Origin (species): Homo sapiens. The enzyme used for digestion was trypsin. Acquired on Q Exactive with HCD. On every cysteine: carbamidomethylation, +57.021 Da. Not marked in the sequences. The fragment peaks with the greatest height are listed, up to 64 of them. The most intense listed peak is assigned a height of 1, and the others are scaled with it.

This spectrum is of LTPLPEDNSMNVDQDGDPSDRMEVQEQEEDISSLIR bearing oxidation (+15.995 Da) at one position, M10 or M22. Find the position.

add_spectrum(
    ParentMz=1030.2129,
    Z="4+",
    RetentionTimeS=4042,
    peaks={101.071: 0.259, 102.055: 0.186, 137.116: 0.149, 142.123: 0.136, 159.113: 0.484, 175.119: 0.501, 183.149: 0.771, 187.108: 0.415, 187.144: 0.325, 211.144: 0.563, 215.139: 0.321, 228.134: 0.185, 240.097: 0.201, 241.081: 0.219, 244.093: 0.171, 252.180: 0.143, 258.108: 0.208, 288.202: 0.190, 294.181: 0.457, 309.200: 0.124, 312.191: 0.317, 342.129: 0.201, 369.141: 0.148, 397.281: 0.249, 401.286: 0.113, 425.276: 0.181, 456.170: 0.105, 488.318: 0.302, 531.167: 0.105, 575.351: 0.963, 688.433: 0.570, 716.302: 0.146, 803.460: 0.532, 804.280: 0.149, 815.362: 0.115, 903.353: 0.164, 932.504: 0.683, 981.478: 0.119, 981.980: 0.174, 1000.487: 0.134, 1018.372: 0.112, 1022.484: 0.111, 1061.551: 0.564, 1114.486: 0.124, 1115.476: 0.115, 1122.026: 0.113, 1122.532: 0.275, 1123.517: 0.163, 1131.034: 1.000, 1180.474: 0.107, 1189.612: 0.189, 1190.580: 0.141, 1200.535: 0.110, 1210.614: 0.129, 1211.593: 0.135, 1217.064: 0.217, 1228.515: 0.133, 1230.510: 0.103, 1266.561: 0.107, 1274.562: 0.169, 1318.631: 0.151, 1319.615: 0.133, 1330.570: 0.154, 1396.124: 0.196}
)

The evidence from y19++ at 1131.034, y21++ at 1217.064 and y24++ at 1396.124 fits M10 and not M22. With the modification at M10, the peptide reads LTPLPEDNSM(+15.99)NVDQDGDPSDRMEVQEQEEDISSLIR.

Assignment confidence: 0.99
Interpreted peaks:
- 101.071: Q immonium
- 102.055: E immonium
- 175.119: y1+
- 183.149: int PL-CO
- 187.144: a2+
- 211.144: int PL
- 215.139: b2+
- 228.134: int VQ
- 240.097: int QE-H2O
- 244.093: int DQ
- 258.108: int QE
- 288.202: y2+
- 294.181: b3-H2O+
- 312.191: b3+
- 342.129: int PED
- 397.281: a4+
- 401.286: y3+
- 425.276: b4+
- 456.170: int PEDN
- 488.318: y4+
- 575.351: y5+
- 688.433: y6+
- 716.302: int PSDRME
- 803.460: y7+
- 932.504: y8+
- 981.478: y16++
- 981.980: y16++ iso1
- 1061.551: y9+
- 1122.026: y19-H2O++
- 1122.532: y19-NH3++
- 1131.034: y19++
- 1189.612: y10+
- 1217.064: y21++
- 1396.124: y24++